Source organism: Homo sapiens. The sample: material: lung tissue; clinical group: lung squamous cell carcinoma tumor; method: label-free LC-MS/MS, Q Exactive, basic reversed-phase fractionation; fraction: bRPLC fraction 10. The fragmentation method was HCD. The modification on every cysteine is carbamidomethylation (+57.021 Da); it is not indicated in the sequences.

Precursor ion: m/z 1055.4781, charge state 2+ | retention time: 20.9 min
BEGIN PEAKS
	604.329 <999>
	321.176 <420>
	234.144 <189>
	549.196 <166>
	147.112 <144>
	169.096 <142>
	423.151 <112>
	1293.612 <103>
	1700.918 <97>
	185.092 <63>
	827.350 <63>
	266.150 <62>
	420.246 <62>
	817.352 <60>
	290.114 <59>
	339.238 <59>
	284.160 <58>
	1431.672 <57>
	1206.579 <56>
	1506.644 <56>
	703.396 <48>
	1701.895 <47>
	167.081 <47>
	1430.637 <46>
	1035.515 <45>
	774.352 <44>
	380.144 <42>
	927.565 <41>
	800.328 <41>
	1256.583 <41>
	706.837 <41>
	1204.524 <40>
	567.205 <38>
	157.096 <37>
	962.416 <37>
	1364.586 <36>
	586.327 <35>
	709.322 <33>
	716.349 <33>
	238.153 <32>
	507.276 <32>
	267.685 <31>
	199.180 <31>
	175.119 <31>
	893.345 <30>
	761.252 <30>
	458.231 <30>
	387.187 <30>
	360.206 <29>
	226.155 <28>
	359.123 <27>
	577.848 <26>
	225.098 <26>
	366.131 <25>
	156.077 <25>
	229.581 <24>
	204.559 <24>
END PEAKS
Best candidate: [Carbamyl]-TYDSGIHSGANTCVPSVSSK
Estimated confidence: 0.99
Next best: none
Chemical formula: C86H136N26O34S
Bonds covered: 11 of 19
Source protein: Junction plakoglobin (JUP, P14923)
Precursor neutral mass: 2108.942 Da
Assignments:
mz,ion
147.11,y1
234.14,y2
321.18,y3
420.25,y4
507.28,y5
604.33,y6
703.40,y7
1206.58,y12
1293.61,y13
423.15,b3
567.21,b5
817.35,b7
1506.64,b14
586.33,y6-H2O
706.84,y14-H2O(2+)
290.11,b2-H2O
549.20,b5-H2O
157.10,int PS-CO
167.08,int PS-H2O
185.09,int PS
225.10,int HS
266.15,int VPS-H2O
284.16,int VPS
366.13,int YDS